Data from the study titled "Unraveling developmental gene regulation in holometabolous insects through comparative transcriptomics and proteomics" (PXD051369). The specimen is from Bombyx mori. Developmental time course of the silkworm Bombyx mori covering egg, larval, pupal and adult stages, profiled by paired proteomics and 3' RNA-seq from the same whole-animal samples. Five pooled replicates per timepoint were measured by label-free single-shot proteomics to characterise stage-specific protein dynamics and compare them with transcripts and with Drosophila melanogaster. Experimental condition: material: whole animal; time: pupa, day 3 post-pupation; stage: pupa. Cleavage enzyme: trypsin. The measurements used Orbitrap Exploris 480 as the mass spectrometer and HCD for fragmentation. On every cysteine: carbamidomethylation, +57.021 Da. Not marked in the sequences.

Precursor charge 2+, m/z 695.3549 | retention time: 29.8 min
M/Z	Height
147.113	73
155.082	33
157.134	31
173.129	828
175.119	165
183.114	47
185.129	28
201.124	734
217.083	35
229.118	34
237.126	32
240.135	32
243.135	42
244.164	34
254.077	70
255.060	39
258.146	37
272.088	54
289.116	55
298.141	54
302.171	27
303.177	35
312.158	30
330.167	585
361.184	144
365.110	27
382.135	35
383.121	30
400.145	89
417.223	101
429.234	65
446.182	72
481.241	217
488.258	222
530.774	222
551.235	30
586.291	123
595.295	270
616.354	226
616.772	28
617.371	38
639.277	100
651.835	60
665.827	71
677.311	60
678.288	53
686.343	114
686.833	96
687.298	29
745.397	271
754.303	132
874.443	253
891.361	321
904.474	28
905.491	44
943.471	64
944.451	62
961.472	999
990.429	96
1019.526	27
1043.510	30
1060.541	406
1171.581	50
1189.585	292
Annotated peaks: 175.119: y1, 303.177: y2, 417.223: y3, 488.258: y4, 616.354: y5, 745.397: y6, 874.443: y7, 961.472: y8, 481.241: y8(2+), 1060.541: y9, 530.774: y9(2+), 1189.585: y10, 595.295: y10(2+), 651.835: y11(2+), 201.124: b2, 330.167: b3, 429.234: b4, 943.471: y8-H2O, 944.451: y8-NH3, 1043.510: y9-NH3, 1171.581: y10-H2O, 586.291: y10-H2O(2+), 183.114: b2-H2O, 312.158: b3-H2O, 173.129: a2, 302.171: a3, 686.343: prec-H2O(2+), 217.083: int. SE, 229.118: int. EV, 240.135: int. EK-H2O, 243.135: int. LE, 258.146: int. EK
Possible sequences:
- SLEVSEEKANQR (prob. 0.99)
Error: +4.1 ppm
Cleavages seen: 11 of 11
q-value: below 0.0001
Residues the ladder does not order: none